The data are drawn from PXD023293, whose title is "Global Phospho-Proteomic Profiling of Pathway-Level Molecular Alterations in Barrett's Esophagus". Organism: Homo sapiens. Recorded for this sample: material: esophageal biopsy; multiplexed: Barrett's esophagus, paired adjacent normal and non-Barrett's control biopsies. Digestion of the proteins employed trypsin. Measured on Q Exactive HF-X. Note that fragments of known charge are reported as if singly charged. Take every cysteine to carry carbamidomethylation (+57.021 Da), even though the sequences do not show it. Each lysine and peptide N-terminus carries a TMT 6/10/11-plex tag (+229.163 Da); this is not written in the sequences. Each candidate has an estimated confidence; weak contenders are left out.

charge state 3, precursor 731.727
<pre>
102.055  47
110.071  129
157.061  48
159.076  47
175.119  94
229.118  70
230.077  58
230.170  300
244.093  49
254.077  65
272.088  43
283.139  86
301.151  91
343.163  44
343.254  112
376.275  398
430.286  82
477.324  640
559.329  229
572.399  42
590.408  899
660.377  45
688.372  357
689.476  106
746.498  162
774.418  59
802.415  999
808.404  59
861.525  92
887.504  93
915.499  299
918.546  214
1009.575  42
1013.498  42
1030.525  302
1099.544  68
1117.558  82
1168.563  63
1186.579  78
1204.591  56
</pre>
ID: LSEENIDSSAGN[Deamidated]GVLTK, near certain
Modifications: deamidation on N12; Formula: C87[13C]8H159N21[15N]2O35; Monoisotopic mass: 2192.1578 Da; Matched intensity: 89%; Cleavages seen: 16 of 16; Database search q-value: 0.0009; Source protein: RAB11-binding protein RELCH (RELCH, Q9P260); Position in protein: 888-904; Taxon: Homo sapiens
Annotation: imm. E = 102.055, internal SA = 159.076, internal ID = 229.118, internal GN[Deamidated]G = 230.077, intact tag = 230.170, internal EN = 244.093, internal NID = 343.163, b1 = 343.254, y1 = 376.275, b2 = 430.286, y2 = 477.324, b3 = 559.329, y3-18 = 572.399, y3 = 590.408, a4 = 660.377, b4 = 688.372, y4 = 689.476, y5 = 746.498, a5 = 774.418, b5 = 802.415, y6 = 861.525, a6 = 887.504, b6 = 915.499, y7 = 918.546, b7-17 = 1013.498, b7 = 1030.525, b8-18 = 1099.544, b8 = 1117.558, b9-18 = 1186.579, b9 = 1204.591